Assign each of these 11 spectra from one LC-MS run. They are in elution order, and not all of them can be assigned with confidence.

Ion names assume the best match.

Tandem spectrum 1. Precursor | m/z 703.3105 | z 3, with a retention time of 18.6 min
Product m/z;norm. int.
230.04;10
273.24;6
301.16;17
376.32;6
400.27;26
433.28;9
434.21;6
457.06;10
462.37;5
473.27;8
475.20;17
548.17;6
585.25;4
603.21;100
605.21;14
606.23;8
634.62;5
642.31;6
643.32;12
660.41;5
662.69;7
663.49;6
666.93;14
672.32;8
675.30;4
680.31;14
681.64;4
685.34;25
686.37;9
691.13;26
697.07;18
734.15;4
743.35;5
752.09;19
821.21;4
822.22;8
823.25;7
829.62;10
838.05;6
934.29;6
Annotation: y1 (376.32) | y2 (433.28) | y7++ (462.37) | y3 (548.17) | y4 or b4 (605.21) | b10++ (643.32) | b11-H2O++ (662.69) | y11-H2O++ (685.34) | p-H2O+++ (697.07) | y12++ or b12++ (752.09) | b6 (821.21) | y6 (822.22)
Candidates:
- (+229.16)-GTGC(+57.02)DTSM(+15.99)ETGC(+57.02)GDGK(+229.16) picked at isotope +1 | 0.75
Observed mass: 2106.910 Da (M+1 peak)

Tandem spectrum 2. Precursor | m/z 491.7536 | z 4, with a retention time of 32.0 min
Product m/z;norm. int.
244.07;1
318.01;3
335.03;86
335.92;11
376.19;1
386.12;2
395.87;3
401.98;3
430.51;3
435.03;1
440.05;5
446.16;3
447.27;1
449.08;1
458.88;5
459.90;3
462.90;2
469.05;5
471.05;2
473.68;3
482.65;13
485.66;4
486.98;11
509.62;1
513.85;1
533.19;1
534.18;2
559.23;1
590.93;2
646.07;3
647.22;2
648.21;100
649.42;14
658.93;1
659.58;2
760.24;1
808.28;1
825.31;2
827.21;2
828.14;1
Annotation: y11+++ (401.98) | y4 (446.16) | y4 isotope (447.27) | y6 (646.07)
Candidates:
- (+229.16)-QESADHEGPHSLTLGR picked at isotope +1 | 0.65
Observed mass: 1962.985 Da (M+1 peak)

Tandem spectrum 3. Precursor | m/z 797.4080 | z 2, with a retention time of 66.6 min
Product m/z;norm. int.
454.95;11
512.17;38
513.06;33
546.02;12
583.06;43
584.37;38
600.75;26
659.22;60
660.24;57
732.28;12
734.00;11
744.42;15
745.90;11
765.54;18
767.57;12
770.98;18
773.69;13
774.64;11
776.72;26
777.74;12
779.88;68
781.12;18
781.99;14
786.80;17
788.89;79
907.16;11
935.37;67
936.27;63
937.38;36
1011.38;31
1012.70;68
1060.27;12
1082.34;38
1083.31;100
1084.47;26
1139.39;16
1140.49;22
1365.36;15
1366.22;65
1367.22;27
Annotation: y5 (512.17) | y6 (583.06) | b7 (659.22) | y10 (935.37) | b11 (1011.38) | b12 (1082.34) | b13 (1139.39)
Candidates:
- (+229.16)-GGGGGGSPGPTAGPEPL | 0.65
Observed mass: 1592.801 Da

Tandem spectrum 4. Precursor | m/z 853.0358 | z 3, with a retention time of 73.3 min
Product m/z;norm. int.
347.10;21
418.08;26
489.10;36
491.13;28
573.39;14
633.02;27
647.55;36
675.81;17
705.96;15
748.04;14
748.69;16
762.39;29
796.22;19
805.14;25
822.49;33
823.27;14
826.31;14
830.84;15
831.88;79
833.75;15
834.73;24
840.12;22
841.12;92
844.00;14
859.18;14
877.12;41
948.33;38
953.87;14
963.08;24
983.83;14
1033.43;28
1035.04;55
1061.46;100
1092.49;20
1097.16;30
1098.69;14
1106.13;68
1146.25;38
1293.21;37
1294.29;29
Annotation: y3 (347.10) | y4 (418.08) | y5 (489.10) | b2 (491.13) | y7 or y14++ (633.02) | b11++ (675.81) | y8 (748.04) | b14-H2O++ (796.22) | b14++ (805.14) | b15-H2O++ (831.88) | b15++ (841.12) | y9-H2O (859.18) | y9 (877.12) | y10 (948.33) | b17-H2O++ (953.87) | b17++ (963.08) | b8 (1033.43) | b19++ (1035.04) | b20-H2O++ (1061.46) | y12 (1092.49) | b21-H2O++ (1097.16) | b21++ (1106.13) | b9 (1146.25)
Candidates:
- (+229.16)-NM(+15.99)PGDSADLFGDGSAEDGSAAN(+0.98)GR | 0.65
- (+229.16)-NMP(+15.99)GDSADLFGDGSAEDGSAAN(+0.98)GR | 0.25
Positional isomers that this scan does not fully resolve.
Source protein: Caytaxin (Atcay, Q8BHE3)
Protein positions: 129-152
Taxon: Mus musculus
Observed mass: 2556.086 Da

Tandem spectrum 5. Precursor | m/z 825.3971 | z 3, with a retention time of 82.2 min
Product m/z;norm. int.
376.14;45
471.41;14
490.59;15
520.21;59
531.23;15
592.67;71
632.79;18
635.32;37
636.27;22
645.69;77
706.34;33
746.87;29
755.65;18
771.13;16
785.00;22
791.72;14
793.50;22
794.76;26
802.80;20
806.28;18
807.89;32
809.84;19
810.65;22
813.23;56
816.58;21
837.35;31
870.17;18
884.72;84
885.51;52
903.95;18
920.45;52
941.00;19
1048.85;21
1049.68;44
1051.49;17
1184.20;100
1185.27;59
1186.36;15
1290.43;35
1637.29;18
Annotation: y1 (376.14) | b7++ (471.41) | y3 (520.21) | b9++ (592.67) | b10-H2O++ or b10-NH3++ (632.79) | y4 (635.32) | y10++ (645.69) | y5 (706.34) | b12++ (755.65) | y13++ (802.80) | y6 (837.35) | b6 (870.17) | b14++ (884.72) | b15++ (920.45) | b18++ (1049.68) | b9 (1184.20) | b9 isotope (1185.27) | y10 (1290.43)
Candidates:
- (+229.16)-SSSYSEANEPDLQMAN(+0.98)GSK(+229.16) | 0.90
Formula: C97[13C]8H166N24[15N]2O40S
Source protein: Disabled homolog 2-interacting protein (Dab2ip, Q3UHC7)
Protein positions: 726-744
Taxon: Mus musculus
Observed mass: 2473.169 Da

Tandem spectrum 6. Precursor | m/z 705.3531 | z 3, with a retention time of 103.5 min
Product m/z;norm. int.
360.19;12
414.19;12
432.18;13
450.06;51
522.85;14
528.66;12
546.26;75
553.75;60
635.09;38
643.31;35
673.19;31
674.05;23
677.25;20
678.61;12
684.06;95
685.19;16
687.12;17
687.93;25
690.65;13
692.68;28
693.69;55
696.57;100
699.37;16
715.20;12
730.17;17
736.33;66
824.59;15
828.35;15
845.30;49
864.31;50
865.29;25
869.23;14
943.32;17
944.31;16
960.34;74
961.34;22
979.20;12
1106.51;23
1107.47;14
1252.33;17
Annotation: y3 (360.19) | y8-H2O++ (414.19) | y5 (546.26) | b7++ (553.75) | b8++ (635.09) | y6 (643.31) | b9++ (692.68) | p-H2O+++ (699.37) | b4 (715.20) | y7 (730.17) | b10++ (736.33) | y8 (845.30) | b6 (943.32) | b7 (1106.51) | b7 isotope (1107.47)
Candidates:
- (+229.16)-ELNELDYYDSPSVNAR | 0.90
Formula: C89[13C]4H141N22[15N]O33
Observed mass: 2113.037 Da

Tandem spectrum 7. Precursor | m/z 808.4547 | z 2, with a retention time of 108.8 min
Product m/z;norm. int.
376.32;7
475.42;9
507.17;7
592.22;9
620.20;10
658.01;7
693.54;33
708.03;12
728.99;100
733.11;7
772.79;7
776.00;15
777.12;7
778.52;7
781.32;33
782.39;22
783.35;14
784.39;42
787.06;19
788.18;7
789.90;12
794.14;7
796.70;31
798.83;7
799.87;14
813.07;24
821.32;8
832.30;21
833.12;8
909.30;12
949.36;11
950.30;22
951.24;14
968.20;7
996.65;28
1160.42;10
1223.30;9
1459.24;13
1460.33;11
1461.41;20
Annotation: b2 (507.17) | a3 (592.22) | b3 (620.20) | y7 (784.39) | b5 (832.30) | b5 isotope (833.12) | y9 (996.65) | b8 (1160.42) | y11 (1223.30)
Candidates:
- (+229.16)-YNLPN(+0.98)QVTPLAR | 0.50
Observed mass: 1614.895 Da

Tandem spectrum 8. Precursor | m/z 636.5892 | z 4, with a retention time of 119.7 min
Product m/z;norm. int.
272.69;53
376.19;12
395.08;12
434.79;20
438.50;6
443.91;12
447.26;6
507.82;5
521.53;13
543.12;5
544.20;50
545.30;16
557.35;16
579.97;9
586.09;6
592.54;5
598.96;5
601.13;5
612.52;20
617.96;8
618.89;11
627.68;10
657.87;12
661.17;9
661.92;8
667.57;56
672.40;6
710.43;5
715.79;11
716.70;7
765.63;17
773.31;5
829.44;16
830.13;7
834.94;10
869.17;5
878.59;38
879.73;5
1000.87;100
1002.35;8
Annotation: y3++ or b4++ (272.69) | y1 (376.19) | b7++ (443.91) | y2 (447.26) | y3 or b4 (544.20) | y8++ or b9++ (557.35) | y11++ or b12++ (715.79) | y12++ (765.63) | b6 (773.31) | y13++ (829.44) | b14++ (834.94) | b15++ (878.59) | y16++ or b17++ (1000.87)
Candidates:
- (+229.16)-VTGGQTIQVETSSESPFPAK(+229.16), carrying a sodium ion in place of a proton (+21.982 Da) at an undetermined site | 0.90
Source protein: Microtubule-associated protein 2 (Map2, P20357)
Protein positions: 776-795
Taxon: Mus musculus
Observed mass: 2542.328 Da

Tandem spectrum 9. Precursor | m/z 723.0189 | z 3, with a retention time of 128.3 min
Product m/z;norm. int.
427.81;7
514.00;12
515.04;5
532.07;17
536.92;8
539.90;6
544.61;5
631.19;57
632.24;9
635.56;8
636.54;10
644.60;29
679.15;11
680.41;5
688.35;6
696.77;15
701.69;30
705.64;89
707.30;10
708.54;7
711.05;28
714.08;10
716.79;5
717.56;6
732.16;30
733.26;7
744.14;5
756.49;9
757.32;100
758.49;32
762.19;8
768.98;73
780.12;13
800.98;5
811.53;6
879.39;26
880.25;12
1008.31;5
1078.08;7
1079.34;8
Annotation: b3-NH3 (514.00) | b3-NH3 isotope (515.04) | b8++ (536.92) | y5 (631.19) | y5 isotope (632.24) | b10++ (644.60) | y12-H2O++ (696.77) | y12++ (705.64) | y6 (732.16) | y6 isotope (733.26) | b5 (757.32) | b5 isotope (758.49) | y13++ (762.19) | b12++ (768.98) | y7 (879.39) | y7 isotope (880.25) | y8 (1008.31)
Candidates:
- (+229.16)-N(+0.98)GEIIPMSSEFTPETER | 0.85
Formula: C90[13C]4H148N21[15N]O34S
Observed mass: 2166.035 Da

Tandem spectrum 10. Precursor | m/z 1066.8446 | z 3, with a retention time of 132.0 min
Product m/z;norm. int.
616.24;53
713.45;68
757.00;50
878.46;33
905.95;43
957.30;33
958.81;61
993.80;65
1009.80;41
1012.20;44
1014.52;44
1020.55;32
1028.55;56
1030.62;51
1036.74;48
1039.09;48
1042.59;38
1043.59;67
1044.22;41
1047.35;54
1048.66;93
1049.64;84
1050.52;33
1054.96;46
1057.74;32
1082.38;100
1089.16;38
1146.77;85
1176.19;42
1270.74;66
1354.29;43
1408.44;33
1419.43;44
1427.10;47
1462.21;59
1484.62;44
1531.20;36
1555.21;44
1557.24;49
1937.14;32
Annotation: y5 (616.24) | y9++ (713.45) | y21++ (1427.10)
Candidates:
- (+229.16)-DHC(+57.02)QWGSPFSVIEYEC(+57.02)K(+229.16)PNETR picked at isotope +1 | 0.60
- (+229.16)-DHC(+57.02)Q(+0.98)WGSPFSVIEYEC(+57.02)K(+229.16)PNETR | 0.05
A deamidated peptide is hard to tell from a heavier isotope of the unmodified one.
Observed mass: 3197.512 Da (M+1 peak)

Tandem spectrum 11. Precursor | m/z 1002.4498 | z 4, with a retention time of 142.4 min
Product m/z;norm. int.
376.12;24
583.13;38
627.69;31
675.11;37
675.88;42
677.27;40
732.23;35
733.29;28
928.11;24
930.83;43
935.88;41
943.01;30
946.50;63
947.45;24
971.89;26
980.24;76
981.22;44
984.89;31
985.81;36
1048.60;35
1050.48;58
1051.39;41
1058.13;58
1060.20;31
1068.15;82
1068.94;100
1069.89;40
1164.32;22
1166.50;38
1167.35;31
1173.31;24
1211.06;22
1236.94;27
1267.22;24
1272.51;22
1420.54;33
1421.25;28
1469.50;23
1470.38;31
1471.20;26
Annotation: y1 (376.12) | y4 (677.27) | b5-H2O or y12++ (732.23) | y17++ (946.50) | b7 (980.24) | b7 isotope (981.22) | y7 (1050.48) | y7 isotope (1051.39) | b17++ (1058.13) | y19++ (1068.94) | y8 (1164.32) | b8 (1166.50) | b8 isotope (1167.35) | b21++ (1236.94) | b22++ (1272.51) | y26++ (1420.54) | b27-H2O++ (1469.50)
Candidates:
- (+229.16)-GQTYATEWSDDESGNPFGGNEANGGANPFEDDAK(+229.16) picked at isotope +1 | 0.85
Formula: C165[13C]8H247N43[15N]2O65
Source protein: Protein kinase C and casein kinase substrate in neurons protein 1 (Pacsin1, Q61644)
Protein positions: 350-383
Taxon: Mus musculus
Observed mass: 4005.770 Da (M+1 peak)

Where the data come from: The study's record names Homo sapiens and Mus musculus. The sample: material: hippocampus; tmt channels: Ubqln2 knockout and wild type littermates mixed; method: TMT10-plex SPS-MS3, Orbitrap Fusion; fraction: 6. Protease: trypsin. Spectra were acquired by CID fragmentation. Expect fragment mass errors of up to 0.5 m/z.